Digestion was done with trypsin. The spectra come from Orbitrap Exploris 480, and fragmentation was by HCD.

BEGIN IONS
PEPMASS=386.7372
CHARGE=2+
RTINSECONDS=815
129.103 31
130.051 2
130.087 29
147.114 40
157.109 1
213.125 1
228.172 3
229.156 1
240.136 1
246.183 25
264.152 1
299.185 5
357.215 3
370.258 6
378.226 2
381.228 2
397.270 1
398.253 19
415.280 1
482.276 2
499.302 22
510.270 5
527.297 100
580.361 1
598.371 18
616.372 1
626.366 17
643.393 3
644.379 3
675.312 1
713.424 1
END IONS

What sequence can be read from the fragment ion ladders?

Precursor record: m/z 386.7372 | charge 2+ | neutral mass 771.460 Da.

Here is the y series, read from the C-terminus and starting from water plus a proton (19.018):
y1 147.114: +128.096 = K
y2 246.183: +99.069 = V
y? 616.372: +370.189 = an open gap
Gap between the last y ion and the whole peptide (MH+): 156.10 = R

For the b series, read from the N-terminus and start from a proton (1.007):
b? 299.185: +298.178 = an open gap
b? 398.253: +99.068 = V
b? 527.297: +129.044 = E
b? 626.366: +99.069 = V
End of the b ladder to MH+ - H2O: 128.09 = K

The complement of y 616.372 lies 142.08 from b 299.185: a gap consistent with A + A

Combined: R<gap 142.08>VEVK. These steps give only the mass of each gap.

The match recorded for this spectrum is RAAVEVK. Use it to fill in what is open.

142.08: AA, 142.074 by calculation
Peptide mass: 771.460 Da (calculated).

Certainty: 99%
Assignments: 147.114 is y1; 246.183 is y2; 616.372 is y6; 299.185 is b3; 398.253 is b4; 527.297 is b5; 264.152 is b5^2+; 626.366 is b6; 129.103 is y1-18; 130.087 is y1-17; 228.172 is y2-18; 229.156 is y2-17; 357.215 is y3-18; 381.228 is b4-17; 510.270 is b5-17; 370.258 is a4; 499.302 is a5; 598.371 is a6; 378.226 is precursor-17^2+